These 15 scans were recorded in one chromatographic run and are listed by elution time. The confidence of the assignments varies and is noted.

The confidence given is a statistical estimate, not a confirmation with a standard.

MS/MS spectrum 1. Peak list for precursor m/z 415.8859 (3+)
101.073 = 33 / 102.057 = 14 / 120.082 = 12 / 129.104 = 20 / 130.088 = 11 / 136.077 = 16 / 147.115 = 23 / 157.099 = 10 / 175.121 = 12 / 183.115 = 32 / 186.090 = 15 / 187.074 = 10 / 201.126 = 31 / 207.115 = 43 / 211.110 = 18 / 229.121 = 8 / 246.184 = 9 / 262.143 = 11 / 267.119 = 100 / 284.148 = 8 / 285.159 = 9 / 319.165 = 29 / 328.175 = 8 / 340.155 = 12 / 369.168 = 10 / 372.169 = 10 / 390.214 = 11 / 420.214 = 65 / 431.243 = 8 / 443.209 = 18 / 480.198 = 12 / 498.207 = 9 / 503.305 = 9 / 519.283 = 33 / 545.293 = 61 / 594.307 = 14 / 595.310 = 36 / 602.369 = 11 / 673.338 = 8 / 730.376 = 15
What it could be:
- AHYALQNSDVK (prob. 90%)
Fragment annotation: 130.088 -> y1-NH3+, 136.077 -> imm Y, 147.115 -> y1+, 246.184 -> y2+, 372.169 -> b3+, 443.209 -> b4+

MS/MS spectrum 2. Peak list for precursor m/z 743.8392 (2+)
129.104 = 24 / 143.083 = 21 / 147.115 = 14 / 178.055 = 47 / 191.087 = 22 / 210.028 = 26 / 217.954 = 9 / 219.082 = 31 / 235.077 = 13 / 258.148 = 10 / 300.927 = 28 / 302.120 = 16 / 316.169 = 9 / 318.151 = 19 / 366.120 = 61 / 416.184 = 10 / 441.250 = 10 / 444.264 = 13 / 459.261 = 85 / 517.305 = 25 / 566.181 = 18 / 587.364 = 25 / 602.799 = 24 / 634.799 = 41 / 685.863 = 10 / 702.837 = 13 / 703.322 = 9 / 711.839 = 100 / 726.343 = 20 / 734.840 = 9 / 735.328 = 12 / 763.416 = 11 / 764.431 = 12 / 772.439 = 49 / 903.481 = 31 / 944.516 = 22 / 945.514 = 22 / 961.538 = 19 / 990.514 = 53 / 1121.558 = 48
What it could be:
- SMM(ox)MSMGQKPSQK (prob. 98%)
Fragment annotation: 129.104 -> y1-H2O+, 147.115 -> y1+, 191.087 -> a2+, 219.082 -> b2+, 258.148 -> y2-NH3+, 302.120 -> b3-CH4SO+, 366.120 -> b3+, 441.250 -> y4-H2O+, 459.261 -> y4+, 566.181 -> b5-H2O+, 587.364 -> y5+, 602.799 -> y11-CH4SO++, 634.799 -> y11++, 711.839 -> precursor-CH4SO++, 734.840 -> precursor-H2O++, 735.328 -> precursor-NH3++, 772.439 -> y7+, 903.481 -> y8+, 990.514 -> y9+, 1121.558 -> y10+

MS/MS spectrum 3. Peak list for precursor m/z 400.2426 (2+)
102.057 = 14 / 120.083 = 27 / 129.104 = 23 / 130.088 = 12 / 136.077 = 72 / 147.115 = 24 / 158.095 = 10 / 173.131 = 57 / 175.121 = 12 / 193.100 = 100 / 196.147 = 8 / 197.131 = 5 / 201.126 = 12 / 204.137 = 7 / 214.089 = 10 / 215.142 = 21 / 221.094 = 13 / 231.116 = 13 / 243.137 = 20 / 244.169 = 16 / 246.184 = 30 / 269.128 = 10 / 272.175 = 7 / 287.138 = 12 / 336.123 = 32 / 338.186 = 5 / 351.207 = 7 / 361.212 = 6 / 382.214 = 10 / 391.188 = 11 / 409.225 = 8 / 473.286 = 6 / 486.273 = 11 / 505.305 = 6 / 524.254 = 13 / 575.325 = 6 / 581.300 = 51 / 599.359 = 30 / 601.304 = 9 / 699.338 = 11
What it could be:
- SLINQPK (prob. 60%)
- another sequence or form (prob. 40%)
Fragment annotation: 129.104 -> y1-H2O+, 130.088 -> y1-NH3+, 147.115 -> y1+, 173.131 -> a2+, 201.126 -> b2+, 244.169 -> y2+, 486.273 -> y4+, 599.359 -> y5+

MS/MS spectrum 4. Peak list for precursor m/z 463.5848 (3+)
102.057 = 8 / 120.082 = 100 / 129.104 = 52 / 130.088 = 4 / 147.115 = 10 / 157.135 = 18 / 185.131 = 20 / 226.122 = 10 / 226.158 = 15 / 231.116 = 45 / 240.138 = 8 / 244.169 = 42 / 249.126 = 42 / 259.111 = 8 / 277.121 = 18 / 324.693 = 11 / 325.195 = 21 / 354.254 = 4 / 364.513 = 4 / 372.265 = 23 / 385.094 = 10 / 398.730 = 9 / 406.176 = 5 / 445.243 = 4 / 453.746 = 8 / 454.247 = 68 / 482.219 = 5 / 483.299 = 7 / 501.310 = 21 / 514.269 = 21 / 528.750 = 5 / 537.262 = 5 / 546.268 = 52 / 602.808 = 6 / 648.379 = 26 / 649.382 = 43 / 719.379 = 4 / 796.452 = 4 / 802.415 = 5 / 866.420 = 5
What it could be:
- LAIPQM(ox)TEEGRK (prob. 90%)
Fragment annotation: 102.057 -> imm E, 129.104 -> y1-H2O+, 130.088 -> y1-NH3+, 147.115 -> y1+, 157.135 -> a2+, 185.131 -> b2+, 364.513 -> y9+++, 514.269 -> y9-CH4SO++, 537.262 -> y9-H2O++, 546.268 -> y9++, 602.808 -> y10++, 719.379 -> y6+, 802.415 -> y7-CH4SO+, 866.420 -> y7+

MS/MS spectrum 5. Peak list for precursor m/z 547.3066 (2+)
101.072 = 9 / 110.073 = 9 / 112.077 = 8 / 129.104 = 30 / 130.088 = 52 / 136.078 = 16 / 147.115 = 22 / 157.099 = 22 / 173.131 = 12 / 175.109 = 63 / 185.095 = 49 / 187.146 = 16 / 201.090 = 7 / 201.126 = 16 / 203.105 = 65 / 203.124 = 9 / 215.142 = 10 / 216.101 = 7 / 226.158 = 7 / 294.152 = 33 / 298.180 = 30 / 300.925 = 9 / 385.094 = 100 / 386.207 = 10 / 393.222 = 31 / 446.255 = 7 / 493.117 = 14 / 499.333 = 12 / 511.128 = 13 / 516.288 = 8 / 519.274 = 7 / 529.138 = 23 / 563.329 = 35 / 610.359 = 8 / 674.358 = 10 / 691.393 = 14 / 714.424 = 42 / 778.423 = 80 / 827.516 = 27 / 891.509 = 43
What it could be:
- TTLSQGIVM(ox)K (prob. 99%)
Fragment annotation: 101.072 -> imm Q, 129.104 -> y1-H2O+, 130.088 -> y1-NH3+, 147.115 -> y1+, 173.131 -> int(LS-CO), 175.109 -> a2+, 185.095 -> b2-H2O+, 187.146 -> int(TL-CO), 201.126 -> int(LS), 203.105 -> b2+, 215.142 -> int(TL), 216.101 -> int(SQ), 294.152 -> y2+, 298.180 -> b3-H2O+, 386.207 -> int(LSQG), 393.222 -> y3+, 446.255 -> y8++, 499.333 -> y5-CH4SO+, 563.329 -> y5+, 674.358 -> y6-NH3+, 691.393 -> y6+, 714.424 -> y7-CH4SO+, 778.423 -> y7+, 891.509 -> y8+

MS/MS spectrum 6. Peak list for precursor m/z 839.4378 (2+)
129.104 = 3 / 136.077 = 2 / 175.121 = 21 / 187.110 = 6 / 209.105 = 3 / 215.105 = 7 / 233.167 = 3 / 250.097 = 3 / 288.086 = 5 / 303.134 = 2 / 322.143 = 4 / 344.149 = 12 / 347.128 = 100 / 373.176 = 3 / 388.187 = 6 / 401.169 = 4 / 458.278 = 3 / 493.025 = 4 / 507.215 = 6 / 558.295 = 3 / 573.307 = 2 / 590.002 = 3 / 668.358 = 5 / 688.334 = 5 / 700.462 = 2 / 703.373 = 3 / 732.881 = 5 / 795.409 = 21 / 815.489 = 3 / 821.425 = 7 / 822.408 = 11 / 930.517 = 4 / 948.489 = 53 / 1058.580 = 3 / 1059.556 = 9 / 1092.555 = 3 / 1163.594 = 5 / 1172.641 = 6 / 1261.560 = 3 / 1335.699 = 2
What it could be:
- DVEYIEDNKQGVIR (prob. 90%)
Fragment annotation: 136.077 -> imm Y, 175.121 -> y1+, 187.110 -> a2+, 215.105 -> b2+, 344.149 -> b3+, 507.215 -> b4+, 700.462 -> y6+, 1058.580 -> y9+

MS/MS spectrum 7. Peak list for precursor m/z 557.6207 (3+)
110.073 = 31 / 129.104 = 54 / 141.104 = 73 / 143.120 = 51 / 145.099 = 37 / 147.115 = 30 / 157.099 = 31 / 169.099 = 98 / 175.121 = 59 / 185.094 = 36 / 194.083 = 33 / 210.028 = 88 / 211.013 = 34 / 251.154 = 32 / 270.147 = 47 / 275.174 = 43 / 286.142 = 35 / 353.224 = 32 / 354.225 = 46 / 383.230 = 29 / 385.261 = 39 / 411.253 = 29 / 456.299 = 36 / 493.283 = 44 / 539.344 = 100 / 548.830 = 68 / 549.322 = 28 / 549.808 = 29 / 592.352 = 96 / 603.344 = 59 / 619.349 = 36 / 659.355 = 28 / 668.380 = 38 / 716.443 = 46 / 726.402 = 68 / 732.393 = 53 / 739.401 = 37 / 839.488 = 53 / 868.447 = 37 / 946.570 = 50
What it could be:
- HLIEVM(ox)EAEM(ox)APIR (prob. 90%)
Fragment annotation: 110.073 -> imm H, 175.121 -> y1+, 251.154 -> b2+, 385.261 -> y3+, 456.299 -> y4+, 493.283 -> b4+, 592.352 -> b5+, 668.380 -> y6-CH4SO+

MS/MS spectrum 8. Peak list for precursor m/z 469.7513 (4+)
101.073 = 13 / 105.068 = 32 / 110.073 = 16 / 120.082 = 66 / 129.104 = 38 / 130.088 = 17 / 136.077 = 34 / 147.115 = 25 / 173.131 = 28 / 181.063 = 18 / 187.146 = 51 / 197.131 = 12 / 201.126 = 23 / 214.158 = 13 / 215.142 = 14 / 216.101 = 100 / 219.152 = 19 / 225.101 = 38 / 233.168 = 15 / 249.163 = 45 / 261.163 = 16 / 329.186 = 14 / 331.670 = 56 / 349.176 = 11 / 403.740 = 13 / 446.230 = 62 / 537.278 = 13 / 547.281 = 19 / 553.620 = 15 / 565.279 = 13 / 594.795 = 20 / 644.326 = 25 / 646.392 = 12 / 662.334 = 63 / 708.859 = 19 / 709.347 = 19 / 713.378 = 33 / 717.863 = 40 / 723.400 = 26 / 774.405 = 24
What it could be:
- LSQIFVDKFNHTPSDK (prob. 99%)
Fragment annotation: 101.073 -> imm Q, 110.073 -> imm H, 120.082 -> imm F, 129.104 -> y1-H2O+, 130.088 -> y1-NH3+, 147.115 -> y1+, 173.131 -> a2+, 201.126 -> b2+, 329.186 -> b3+, 349.176 -> y3+, 446.230 -> y4+, 537.278 -> y9++, 547.281 -> y5+, 594.795 -> y10++, 644.326 -> y11++, 708.859 -> y12-H2O++, 709.347 -> y12-NH3++, 717.863 -> y12++, 774.405 -> y13++

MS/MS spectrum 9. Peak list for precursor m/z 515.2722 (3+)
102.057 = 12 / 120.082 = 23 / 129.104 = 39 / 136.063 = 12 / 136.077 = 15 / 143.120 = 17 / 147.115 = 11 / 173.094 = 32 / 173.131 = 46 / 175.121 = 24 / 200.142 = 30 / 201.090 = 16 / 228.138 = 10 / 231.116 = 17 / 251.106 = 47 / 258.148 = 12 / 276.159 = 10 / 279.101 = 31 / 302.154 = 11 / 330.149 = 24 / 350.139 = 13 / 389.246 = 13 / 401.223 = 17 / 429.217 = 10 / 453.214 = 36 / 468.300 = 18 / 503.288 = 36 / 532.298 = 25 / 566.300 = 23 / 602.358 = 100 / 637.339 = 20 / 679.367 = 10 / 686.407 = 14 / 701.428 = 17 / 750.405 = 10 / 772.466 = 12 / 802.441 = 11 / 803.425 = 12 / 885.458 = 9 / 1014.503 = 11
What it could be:
- AESLKEFTAIYDR picked at isotope +1 (prob. 90%)
Fragment annotation: 102.057 -> imm E, 120.082 -> imm F, 136.077 -> imm Y, 173.094 -> a2+, 175.121 -> y1+, 201.090 -> b2+, 453.214 -> y3+, 566.300 -> y4+, 637.339 -> y5+, 885.458 -> y7+, 1014.503 -> y8+
Another precursor seems to contribute: DYAFPLM(ox)R (2+), giving 279.101 -> b2+, 350.139 -> b3+, 532.298 -> y4+, 679.367 -> y5+, 750.405 -> y6+

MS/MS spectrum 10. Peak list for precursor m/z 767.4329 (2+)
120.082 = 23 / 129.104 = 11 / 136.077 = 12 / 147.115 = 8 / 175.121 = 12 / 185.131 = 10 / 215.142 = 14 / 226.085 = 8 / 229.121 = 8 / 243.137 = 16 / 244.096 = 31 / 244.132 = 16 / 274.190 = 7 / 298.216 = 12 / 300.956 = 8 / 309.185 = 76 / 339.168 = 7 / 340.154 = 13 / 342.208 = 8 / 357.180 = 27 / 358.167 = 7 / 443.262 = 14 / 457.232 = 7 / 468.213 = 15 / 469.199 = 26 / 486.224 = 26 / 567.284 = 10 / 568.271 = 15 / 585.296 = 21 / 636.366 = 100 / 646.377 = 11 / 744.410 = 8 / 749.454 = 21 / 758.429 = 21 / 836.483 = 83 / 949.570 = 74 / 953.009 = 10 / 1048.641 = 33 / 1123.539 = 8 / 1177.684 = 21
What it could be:
- QDLEVISLPGAHVR (prob. 99%)
Fragment annotation: 175.121 -> y1+, 215.142 -> int(LE-CO), 226.085 -> b2-H2O+, 229.121 -> int(DL), 243.137 -> int(LE), 244.096 -> b2+, 274.190 -> y2+, 339.168 -> b3-H2O+, 340.154 -> b3-NH3+, 342.208 -> int(LEV), 357.180 -> b3+, 358.167 -> int(DLE), 457.232 -> int(DLEV), 468.213 -> b4-H2O+, 469.199 -> b4-NH3+, 486.224 -> b4+, 567.284 -> b5-H2O+, 568.271 -> b5-NH3+, 585.296 -> b5+, 636.366 -> y6+, 749.454 -> y7+, 758.429 -> precursor-H2O++, 836.483 -> y8+, 949.570 -> y9+, 1048.641 -> y10+, 1177.684 -> y11+

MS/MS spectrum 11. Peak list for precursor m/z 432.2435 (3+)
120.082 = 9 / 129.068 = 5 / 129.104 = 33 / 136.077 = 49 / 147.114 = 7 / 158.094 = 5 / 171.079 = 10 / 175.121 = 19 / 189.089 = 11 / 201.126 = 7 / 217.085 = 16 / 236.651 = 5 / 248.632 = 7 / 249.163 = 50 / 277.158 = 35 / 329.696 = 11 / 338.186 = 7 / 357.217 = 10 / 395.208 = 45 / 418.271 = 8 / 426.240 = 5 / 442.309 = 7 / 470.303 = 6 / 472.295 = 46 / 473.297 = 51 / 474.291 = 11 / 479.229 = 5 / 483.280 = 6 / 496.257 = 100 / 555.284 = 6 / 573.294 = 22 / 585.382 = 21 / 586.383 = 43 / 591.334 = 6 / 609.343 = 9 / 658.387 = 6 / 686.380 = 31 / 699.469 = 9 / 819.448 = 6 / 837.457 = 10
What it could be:
- TDIKDILTGYR (prob. 99%)
Fragment annotation: 136.077 -> imm Y, 158.094 -> y1-NH3+, 175.121 -> y1+, 189.089 -> a2+, 217.085 -> b2+, 248.632 -> y4++, 338.186 -> y2+, 357.217 -> int(DIK), 395.208 -> y3+, 426.240 -> precursor-H2O+++, 470.303 -> int(IKDI), 479.229 -> y4-NH3+, 483.280 -> y8++, 496.257 -> y4+, 555.284 -> b5-H2O+, 573.294 -> b5+, 591.334 -> y5-H2O+, 609.343 -> y5+, 658.387 -> a6+, 686.380 -> b6+, 819.448 -> y7-H2O+, 837.457 -> y7+

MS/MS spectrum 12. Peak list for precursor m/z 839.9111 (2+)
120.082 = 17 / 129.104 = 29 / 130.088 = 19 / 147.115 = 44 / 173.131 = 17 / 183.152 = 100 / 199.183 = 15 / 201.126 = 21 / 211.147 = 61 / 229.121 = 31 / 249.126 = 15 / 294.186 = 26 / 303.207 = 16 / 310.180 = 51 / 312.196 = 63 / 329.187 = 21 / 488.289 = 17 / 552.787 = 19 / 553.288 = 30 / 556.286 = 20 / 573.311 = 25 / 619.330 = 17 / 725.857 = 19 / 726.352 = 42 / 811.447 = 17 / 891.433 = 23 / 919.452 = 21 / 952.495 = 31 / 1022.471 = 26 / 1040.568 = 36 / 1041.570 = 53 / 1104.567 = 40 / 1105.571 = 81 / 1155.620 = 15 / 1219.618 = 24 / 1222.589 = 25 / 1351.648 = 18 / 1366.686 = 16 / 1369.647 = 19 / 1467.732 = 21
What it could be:
- LDVESLMSHELDYK (prob. 90%)
Fragment annotation: 129.104 -> y1-H2O+, 130.088 -> y1-NH3+, 147.115 -> y1+, 201.126 -> a2+, 229.121 -> b2+, 310.180 -> y2+, 725.857 -> y12++, 891.433 -> y7+, 1022.471 -> y8+, 1222.589 -> y10+, 1351.648 -> y11+, 1369.647 -> b12+

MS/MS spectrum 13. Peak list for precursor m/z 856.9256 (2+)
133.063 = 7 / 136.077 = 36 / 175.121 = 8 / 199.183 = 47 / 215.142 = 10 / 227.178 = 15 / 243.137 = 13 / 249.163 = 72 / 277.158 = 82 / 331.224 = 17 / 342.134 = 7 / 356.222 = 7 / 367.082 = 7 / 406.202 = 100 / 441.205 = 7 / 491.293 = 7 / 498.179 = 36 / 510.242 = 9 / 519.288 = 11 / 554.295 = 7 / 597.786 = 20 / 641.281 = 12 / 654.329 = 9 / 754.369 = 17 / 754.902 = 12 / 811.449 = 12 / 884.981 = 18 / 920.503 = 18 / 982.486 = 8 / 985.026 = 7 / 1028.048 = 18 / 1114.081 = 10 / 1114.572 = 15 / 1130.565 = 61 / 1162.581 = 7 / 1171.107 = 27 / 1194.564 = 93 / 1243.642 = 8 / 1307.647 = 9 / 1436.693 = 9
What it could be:
- YLELPDEVLMTSM(ox)R (prob. 90%)
- YLELPDEVLM(ox)TSMR (prob. 5%)
Fragment annotation, taking the likeliest candidate: 136.077 -> imm Y, 175.121 -> y1+, 215.142 -> int(LE-CO), 243.137 -> int(LE), 249.163 -> a2+, 277.158 -> b2+, 342.134 -> int(PDE), 356.222 -> int(LEL), 406.202 -> b3+, 441.205 -> int(PDEV), 491.293 -> a4+, 510.242 -> y4+, 519.288 -> b4+, 597.786 -> y10++, 641.281 -> y5+, 654.329 -> y11++, 754.369 -> y6+, 982.486 -> y8+, 1130.565 -> y10-CH4SO+, 1194.564 -> y10+, 1307.647 -> y11+, 1436.693 -> y12+

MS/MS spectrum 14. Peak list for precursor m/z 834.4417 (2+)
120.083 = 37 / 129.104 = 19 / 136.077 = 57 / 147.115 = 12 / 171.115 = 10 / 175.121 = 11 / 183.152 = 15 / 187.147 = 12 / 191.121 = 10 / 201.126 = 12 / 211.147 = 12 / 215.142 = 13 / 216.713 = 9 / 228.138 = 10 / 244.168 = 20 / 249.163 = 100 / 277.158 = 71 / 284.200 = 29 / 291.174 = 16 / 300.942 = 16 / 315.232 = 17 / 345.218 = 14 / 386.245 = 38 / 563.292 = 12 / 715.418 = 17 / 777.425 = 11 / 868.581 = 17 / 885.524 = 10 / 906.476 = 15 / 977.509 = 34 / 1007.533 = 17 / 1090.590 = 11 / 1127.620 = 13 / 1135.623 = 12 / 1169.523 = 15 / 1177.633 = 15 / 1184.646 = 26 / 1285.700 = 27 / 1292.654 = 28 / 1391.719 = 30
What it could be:
- YIVDSLAETLSMTPK (prob. 99%)
Fragment annotation: 129.104 -> y1-H2O+, 136.077 -> imm Y, 147.115 -> y1+, 187.147 -> int(TL-CO), 201.126 -> int(SL), 215.142 -> int(TL), 244.168 -> y2+, 249.163 -> a2+, 277.158 -> b2+, 345.218 -> y3+, 563.292 -> y5+, 777.425 -> y7+, 906.476 -> y8+, 977.509 -> y9+, 1090.590 -> y10+, 1177.633 -> y11+, 1292.654 -> y12+, 1391.719 -> y13+

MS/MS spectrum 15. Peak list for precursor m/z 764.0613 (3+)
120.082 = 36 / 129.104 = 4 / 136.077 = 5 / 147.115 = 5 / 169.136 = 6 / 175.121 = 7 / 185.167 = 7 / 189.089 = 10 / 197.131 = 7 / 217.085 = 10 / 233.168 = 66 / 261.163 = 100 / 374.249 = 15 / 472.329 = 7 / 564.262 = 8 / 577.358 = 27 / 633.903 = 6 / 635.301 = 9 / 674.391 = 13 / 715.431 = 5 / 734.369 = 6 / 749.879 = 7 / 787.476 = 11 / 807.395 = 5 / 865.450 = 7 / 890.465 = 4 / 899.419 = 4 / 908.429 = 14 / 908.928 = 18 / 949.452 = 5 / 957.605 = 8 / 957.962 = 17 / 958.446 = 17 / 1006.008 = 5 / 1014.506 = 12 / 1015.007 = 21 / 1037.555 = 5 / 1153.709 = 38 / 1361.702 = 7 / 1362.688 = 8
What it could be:
- DTGSSIIFITHDLGVVAGM(ox)ANR (prob. 90%)
Fragment annotation: 120.082 -> imm F, 175.121 -> y1+, 189.089 -> a2+, 217.085 -> b2+, 564.262 -> y5+, 635.301 -> y6+, 734.369 -> y7+, 890.465 -> y9+, 1037.555 -> y20++

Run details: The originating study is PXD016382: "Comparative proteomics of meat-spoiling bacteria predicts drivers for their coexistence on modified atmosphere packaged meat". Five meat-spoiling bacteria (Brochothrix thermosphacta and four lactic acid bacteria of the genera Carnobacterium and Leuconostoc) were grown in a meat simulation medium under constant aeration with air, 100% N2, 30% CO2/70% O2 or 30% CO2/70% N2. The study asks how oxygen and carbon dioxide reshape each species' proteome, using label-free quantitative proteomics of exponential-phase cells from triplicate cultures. Sample conditions: material: bacterial cells; medium: meat simulation medium; time: exponential growth phase. The digesting enzyme was trypsin. Recorded with HCD fragmentation (instrument: Q Exactive HF-X).